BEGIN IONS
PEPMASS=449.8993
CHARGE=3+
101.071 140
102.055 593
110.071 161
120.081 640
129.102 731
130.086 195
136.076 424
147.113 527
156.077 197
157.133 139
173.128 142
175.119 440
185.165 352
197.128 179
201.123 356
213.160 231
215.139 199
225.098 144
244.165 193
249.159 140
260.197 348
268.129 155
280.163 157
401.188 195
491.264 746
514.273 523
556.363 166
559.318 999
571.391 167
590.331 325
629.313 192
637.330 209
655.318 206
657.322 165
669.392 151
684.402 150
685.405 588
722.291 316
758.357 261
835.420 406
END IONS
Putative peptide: KELEEEVAC[Carbamidomethyl]LK
ID confidence: near certain, 99%
Precursor error: +0.7 ppm
Cleavages seen: 5 of 10
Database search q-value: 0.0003
Observed mass: 1346.676 Da
Residues whose order the peaks leave open: K1-E5, A8-C9
Interpreted peaks: 102.055 [imm E] | 129.102 [y1-H2O] | 130.086 [y1-NH3] | 147.113 [y1] | 260.197 [y2] | 491.264 [y4] | 590.331 [y5] | 629.313 [b5] | 758.357 [b6]

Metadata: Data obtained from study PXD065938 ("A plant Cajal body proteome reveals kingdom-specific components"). Species of origin: Nicotiana benthamiana. Sample conditions: material: leaf nuclear fractions and isolated Cajal bodies; extract: fluorescence-activated sorted nuclei and particles, crosslink reversed; method: label-free, Orbitrap Exploris 480, top20 HCD; pooled peak list. The digesting enzyme was trypsin. Note that fragments of known charge are reported as if singly charged.